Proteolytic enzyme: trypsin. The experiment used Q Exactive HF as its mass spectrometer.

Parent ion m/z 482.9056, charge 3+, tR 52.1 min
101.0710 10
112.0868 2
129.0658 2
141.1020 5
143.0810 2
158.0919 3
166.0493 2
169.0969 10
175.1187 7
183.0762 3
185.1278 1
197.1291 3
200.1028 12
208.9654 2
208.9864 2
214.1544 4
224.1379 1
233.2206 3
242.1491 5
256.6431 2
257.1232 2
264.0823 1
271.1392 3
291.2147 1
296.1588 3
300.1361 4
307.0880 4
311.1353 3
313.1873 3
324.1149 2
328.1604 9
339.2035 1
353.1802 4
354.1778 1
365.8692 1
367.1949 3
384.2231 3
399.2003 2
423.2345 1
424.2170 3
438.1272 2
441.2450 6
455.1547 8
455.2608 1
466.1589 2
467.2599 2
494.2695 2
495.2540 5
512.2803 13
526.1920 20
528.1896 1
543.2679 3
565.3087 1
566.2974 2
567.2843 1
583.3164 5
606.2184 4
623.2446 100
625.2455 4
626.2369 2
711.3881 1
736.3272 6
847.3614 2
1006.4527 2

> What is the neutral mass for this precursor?
1445.695 Da = 3 × (m/z − 1.00728).

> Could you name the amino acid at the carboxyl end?
It is arginine (R).

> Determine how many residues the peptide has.
The peptide has 13 residues.

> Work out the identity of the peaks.
175.1187 is y(1), 324.1149 is y(2), 455.1547 is y(3), 526.1920 is y(4), 623.2446 is y(5), 736.3272 is y(6), 1006.4527 is y(9), 200.1028 is b(2), 328.1604 is b(3), 441.2450 is b(4), 512.2803 is b(5), 583.3164 is b(6), 158.0919 is y(1)-17, 307.0880 is y(2)-17, 438.1272 is y(3)-17, 606.2184 is y(5)-17, 847.3614 is y(7)-17, 183.0762 is b(2)-17, 311.1353 is b(3)-17, 423.2345 is b(4)-18, 424.2170 is b(4)-17, 494.2695 is b(5)-18, 495.2540 is b(5)-17, 565.3087 is b(6)-18, 566.2974 is b(6)-17, 141.1020 is internal PA-28, 143.0810 is internal AA, 169.0969 is internal PA, 185.1278 is internal LA, 214.1544 is internal QL-28, 242.1491 is internal QL, 257.1232 is internal QQ, 271.1392 is internal AAQ, 300.1361 is internal PAM, 313.1873 is internal QLA, 339.2035 is internal QLP, 384.2231 is internal QLAA, 101.0710 is immonium Q, 112.0868 is immonium R-17

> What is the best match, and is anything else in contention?
* AQQLAAQLPAMC[+45.9877]R (prob. 99%)

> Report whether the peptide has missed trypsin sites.
No.

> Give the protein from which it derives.
Glutenin, high molecular weight subunit PC256 (P02861, Triticum aestivum), residues 78 to 90 (not unique: other genes encoding it, 52).